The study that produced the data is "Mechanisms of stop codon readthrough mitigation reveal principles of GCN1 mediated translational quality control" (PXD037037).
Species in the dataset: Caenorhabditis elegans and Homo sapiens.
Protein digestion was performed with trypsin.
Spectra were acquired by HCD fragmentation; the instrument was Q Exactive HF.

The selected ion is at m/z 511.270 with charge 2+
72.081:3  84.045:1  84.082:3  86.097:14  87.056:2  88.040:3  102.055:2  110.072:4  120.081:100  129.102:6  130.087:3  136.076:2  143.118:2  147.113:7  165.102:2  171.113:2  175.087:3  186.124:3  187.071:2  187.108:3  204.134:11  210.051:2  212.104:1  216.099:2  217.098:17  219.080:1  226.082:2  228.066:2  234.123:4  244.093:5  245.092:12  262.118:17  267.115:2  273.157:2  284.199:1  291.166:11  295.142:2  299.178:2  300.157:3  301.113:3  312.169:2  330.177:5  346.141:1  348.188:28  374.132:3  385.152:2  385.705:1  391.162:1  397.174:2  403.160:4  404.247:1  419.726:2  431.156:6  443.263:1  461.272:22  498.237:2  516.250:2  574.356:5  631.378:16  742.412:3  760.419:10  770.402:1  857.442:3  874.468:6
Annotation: 84.045 = imm(E-H2O), 84.082 = imm(K-NH3), 86.097 = imm(L/I), 87.056 = imm(N), 102.055 = imm(E), 120.081 = imm(F), 129.102 = y1-H2O, 130.087 = y1-NH3, 143.118 = GL-CO internal, 147.113 = y1, 171.113 = GL internal, 186.124 = y2-H2O, 187.071 = EG internal, 187.108 = y2-NH3, 204.134 = y2, 216.099 = NE-CO internal, 226.082 = NE-H2O internal, 234.123 = a2, 244.093 = NE internal, 245.092 = b2-NH3, 262.118 = b2, 273.157 = y3-H2O, 284.199 = GLL internal, 291.166 = y3, 300.157 = EGL internal, 301.113 = NEG internal, 330.177 = y4-H2O, 348.188 = y4, 374.132 = b3-NH3, 391.162 = b3, 431.156 = b4-NH3, 443.263 = y5-H2O, 461.272 = y5, 574.356 = y6, 631.378 = y7, 742.412 = y8-H2O, 760.419 = y8, 857.442 = y9-NH3, 874.468 = y9
Candidate sequences:
1) FNEGLLGSGK - 99%
Mods: none; Monoisotopic mass: 1020.5240 Da; Share of listed intensity explained: 83%; Backbone bonds with an ion: 9 of 9; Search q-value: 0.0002; Measured neutral mass: 1020.525 Da; Stretches of unproven order: none